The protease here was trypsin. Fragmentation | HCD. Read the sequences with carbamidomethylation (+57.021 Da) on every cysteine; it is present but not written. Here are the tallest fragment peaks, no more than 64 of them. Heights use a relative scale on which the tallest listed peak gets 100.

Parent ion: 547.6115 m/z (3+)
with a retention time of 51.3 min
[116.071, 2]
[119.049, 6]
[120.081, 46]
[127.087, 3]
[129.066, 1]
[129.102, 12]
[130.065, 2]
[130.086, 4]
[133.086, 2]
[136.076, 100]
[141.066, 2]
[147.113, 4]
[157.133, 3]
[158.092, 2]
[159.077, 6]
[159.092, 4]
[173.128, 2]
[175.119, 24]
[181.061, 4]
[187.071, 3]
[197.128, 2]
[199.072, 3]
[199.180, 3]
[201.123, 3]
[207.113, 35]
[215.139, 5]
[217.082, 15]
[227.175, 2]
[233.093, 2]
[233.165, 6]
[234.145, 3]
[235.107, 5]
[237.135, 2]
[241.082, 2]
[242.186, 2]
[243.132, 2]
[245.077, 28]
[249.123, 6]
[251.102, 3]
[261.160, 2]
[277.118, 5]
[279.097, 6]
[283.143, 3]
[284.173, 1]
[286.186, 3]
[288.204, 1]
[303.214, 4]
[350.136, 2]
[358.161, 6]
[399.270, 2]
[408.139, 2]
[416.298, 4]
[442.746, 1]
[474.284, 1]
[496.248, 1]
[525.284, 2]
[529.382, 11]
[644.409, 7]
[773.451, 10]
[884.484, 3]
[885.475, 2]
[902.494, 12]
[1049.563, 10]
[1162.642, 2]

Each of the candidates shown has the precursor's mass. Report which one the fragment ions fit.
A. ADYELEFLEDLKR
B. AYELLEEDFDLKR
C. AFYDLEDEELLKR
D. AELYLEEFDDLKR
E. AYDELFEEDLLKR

Selected: E, AYDELFEEDLLKR.

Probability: 0.99
Identified fragments: 120.081 = immonium F, 136.076 = immonium Y, 158.092 = y1-NH3, 175.119 = y1, 199.180 = int LL-CO, 207.113 = a2, 215.139 = int EL-CO, 217.082 = int DE-CO, 227.175 = int LL, 233.165 = int LF-CO, 235.107 = b2, 242.186 = int LK, 243.132 = int EL, 245.077 = int DE, 249.123 = int FE-CO, 251.102 = int YD-CO, 261.160 = int LF, 277.118 = int FE, 279.097 = int YD, 286.186 = y2-NH3, 303.214 = y2, 350.136 = b3, 358.161 = int DEL, 399.270 = y3-NH3, 408.139 = int YDE, 416.298 = y3, 442.746 = y7-H2O++, 525.284 = y8++, 529.382 = y4, 644.409 = y5, 773.451 = y6, 884.484 = y7-H2O, 885.475 = y7-NH3, 902.494 = y7, 1049.563 = y8, 1162.642 = y9